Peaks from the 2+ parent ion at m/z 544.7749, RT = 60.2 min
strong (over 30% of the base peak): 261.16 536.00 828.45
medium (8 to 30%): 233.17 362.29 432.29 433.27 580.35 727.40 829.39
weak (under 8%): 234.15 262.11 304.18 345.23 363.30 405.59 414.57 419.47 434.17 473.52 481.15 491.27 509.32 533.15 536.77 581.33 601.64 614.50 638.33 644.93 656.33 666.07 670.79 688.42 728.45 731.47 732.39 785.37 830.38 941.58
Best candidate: FLTFFEER (prob. 0.99)
Elemental formula: C53H73N11O14
Calculated mass: 1087.5338 Da
Error: +1.3 ppm
Order not fixed by the main ion series: E7-R8
Fragment assignments: a2 (233.17); b2 (261.16); y2 (304.18); b3-NH3 (345.23); b3 (362.29); b3 iso1 (363.30); y3 (433.27); y3 iso1 (434.17); b4-H2O (491.27); b4 (509.32); prec-H2O^2+ (536.00); y4 (580.35); y4 iso1 (581.33); b5-H2O (638.33); b5 (656.33); y5 (727.40); y5 iso1 (728.45); b6 (785.37); y6 (828.45); y6 iso1 (829.39); y7 (941.58)

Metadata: In terms of species, the sample is from Cutibacterium granulosum DSM 20700. Cleavage enzyme: trypsin. These are CID spectra acquired on Orbitrap Fusion Lumos. Expect fragment mass errors of up to 0.5 m/z.